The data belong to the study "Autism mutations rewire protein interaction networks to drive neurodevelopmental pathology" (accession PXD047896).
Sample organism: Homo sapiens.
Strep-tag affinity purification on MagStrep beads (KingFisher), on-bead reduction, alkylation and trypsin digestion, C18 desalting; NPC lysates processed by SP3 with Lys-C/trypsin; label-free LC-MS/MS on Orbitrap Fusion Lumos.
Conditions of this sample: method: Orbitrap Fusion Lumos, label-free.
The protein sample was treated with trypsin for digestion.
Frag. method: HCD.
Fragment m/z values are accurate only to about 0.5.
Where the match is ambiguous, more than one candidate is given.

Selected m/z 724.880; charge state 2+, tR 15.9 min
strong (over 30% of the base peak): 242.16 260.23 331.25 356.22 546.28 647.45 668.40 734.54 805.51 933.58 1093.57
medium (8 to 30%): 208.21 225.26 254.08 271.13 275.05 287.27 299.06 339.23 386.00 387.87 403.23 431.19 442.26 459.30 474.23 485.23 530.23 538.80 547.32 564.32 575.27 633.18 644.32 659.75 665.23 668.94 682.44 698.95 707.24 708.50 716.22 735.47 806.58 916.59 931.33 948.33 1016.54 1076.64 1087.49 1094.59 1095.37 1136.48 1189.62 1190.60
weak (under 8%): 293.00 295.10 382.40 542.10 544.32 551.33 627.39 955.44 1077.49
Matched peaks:
ion	m/z
y10	1093.57
y8	805.51
y7	734.54
y9	933.58
b2	242.16
y12^2	668.40
y5	546.28
y6	647.45
b3	356.22
y2	260.23
y3	331.25
y11-NH3	1190.60
b11	1189.62
y8 M+1	806.58
y8^2	403.23
b5	644.32
y7 M+1	735.47
y10 M+1	1094.59
b3-NH3	339.23
y4	459.30
y4-NH3	442.26
b2-NH3	225.26
b5-NH3	627.39
Sequence: IKNC[Carbamidomethyl]QASTSQALK (near certain, 99%)
Modifications: carbamidomethylation on C4
Chemical formula: C59H105N19O21S
Calculated mass: 1447.7453 Da
Share of listed intensity explained: 65%
Cleavages seen: 11 of 12
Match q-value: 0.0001
Source protein: Helicase ARIP4 (RAD54L2, Q9Y4B4)
Observed mass: 1447.745 Da
Stretches of unproven order: L12-K13